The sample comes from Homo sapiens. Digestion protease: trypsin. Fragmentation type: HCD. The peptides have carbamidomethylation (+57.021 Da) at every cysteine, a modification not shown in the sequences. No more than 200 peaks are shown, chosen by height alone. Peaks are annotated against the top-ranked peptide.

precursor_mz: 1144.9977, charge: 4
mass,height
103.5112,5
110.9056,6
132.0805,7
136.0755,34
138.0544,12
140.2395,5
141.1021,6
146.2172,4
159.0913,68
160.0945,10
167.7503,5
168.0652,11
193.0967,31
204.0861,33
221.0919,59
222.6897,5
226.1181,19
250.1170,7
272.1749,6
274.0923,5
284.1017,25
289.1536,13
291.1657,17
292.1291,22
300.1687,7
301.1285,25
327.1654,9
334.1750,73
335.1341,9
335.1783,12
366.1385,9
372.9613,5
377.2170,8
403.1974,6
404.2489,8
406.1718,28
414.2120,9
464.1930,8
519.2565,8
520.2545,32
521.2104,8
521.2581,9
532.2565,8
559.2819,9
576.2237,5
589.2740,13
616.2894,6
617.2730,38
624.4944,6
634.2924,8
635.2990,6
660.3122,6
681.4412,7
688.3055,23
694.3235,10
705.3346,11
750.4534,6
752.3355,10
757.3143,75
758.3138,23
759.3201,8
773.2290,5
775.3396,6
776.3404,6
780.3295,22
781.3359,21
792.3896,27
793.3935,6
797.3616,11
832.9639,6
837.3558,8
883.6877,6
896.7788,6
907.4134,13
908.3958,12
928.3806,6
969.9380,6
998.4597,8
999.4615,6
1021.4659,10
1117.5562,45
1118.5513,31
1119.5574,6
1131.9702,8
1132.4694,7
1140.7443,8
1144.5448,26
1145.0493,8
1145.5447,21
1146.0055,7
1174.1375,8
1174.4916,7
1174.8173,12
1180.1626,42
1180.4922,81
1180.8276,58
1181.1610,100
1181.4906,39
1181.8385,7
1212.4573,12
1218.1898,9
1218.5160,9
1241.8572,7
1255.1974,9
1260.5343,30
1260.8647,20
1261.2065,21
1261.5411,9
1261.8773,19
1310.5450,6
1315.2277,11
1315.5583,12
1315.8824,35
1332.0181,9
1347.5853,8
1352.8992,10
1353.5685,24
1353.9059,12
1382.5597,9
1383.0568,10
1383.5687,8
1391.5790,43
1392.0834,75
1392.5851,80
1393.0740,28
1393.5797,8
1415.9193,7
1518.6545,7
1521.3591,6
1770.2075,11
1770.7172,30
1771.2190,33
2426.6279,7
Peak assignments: 136.0755 (imm(Y)); 159.0913 (imm(W)); 160.0945 (imm(W) M+1); 193.0967 (a(2)); 221.0919 (b(2)); 226.1181 (int PQ); 272.1749 (int IW-CO); 291.1657 (y(3)); 292.1291 (int YGA); 300.1687 (int IW); 301.1285 (int WN); 327.1654 (int PQT); 334.1750 (b(3)); 335.1341 (int NYG); 335.1783 (b(3) M+1); 404.2489 (y(4)); 406.1718 (int NYGA); 414.2120 (int IWN); 464.1930 (int WNY); 520.2545 (b(4)); 521.2104 (int WNYG); 521.2581 (b(4) M+1); 559.2819 (y(10)++); 616.2894 (b(5)-H2O); 617.2730 (b(5)-NH3); 634.2924 (b(5)); 635.2990 (b(5) M+1); 757.3143 (int PQTWED); 758.3138 (int PQTWED M+1); 759.3201 (int PQTWED M+2); 780.3295 (b(6)-NH3); 781.3359 (b(6)-NH3 M+1); 792.3896 (y(7)); 793.3935 (y(7) M+1); 797.3616 (b(6)); 837.3558 (b(7)-NH3); 907.4134 (y(8)); 908.3958 (b(8)-NH3); 1021.4659 (b(9)-NH3); 1117.5562 (y(10)); 1118.5513 (y(10) M+1); 1119.5574 (y(10) M+2); 1180.1626 (y(31)+++); 1180.4922 (y(31)+++ M+1); 1180.8276 (y(31)+++ M+2); 1181.1610 (y(31)+++ M+3); 1260.5343 (y(34)+++); 1260.8647 (y(34)+++ M+1); 1261.2065 (y(34)+++ M+2); 1261.5411 (y(34)+++ M+3); 1352.8992 (y(36)+++); 1382.5597 (y(25)-H2O++); 1383.0568 (y(25)-H2O++ M+1); 1383.5687 (y(25)-H2O++ M+2); 1391.5790 (y(25)++); 1392.0834 (y(25)++ M+1); 1392.5851 (y(25)++ M+2); 1518.6545 (y(14)); 1770.2075 (b(31)-NH3++); 1770.7172 (b(31)-NH3++ M+1); 1771.2190 (b(31)-NH3++ M+2)
Interpretation: GYIWNYGAIPQTWEDPGHNDKHTGCCGDNDPIDVCEIGSK picked at isotope +1 (75%); else GYIWNYGAIPQ[+0.9840]TWEDPGHNDKHTGCCGDNDPIDVCEIGSK (10%); else another sequence or form (15%)
Protein match: Inorganic pyrophosphatase (PPA1, Q15181) | Protein positions: 89-128